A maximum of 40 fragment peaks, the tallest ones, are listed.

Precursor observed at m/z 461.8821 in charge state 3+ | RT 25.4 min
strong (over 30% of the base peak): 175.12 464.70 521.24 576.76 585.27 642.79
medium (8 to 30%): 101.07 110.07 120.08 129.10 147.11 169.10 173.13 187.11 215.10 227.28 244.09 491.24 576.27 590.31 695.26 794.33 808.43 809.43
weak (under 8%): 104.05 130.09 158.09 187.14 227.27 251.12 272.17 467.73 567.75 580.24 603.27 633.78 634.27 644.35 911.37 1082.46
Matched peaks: 175.12 is y_1; 491.24 is y_4; 590.31 is y_5; 464.70 is y_8++; 521.24 is y_9++; 585.27 is y_10++; 642.79 is y_11++; 215.10 is b_2; 794.33 is b_7; 158.09 is y_1-NH3; 911.37 is y_8-NH3; 576.27 is y_10-H2O++; 576.76 is y_10-NH3++; 633.78 is y_11-H2O++; 634.27 is y_11-NH3++; 187.11 is a_2; 244.09 is int DQ; 101.07 is immonium Q; 104.05 is immonium M
Best hit: VDQLSNDVNAMR with a sodium ion in place of a proton (+21.982 Da) (unlocalised), probability 90%
Measured neutral mass: 1382.624 Da

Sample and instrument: Proteolysis was carried out with trypsin. Fragmentation | HCD.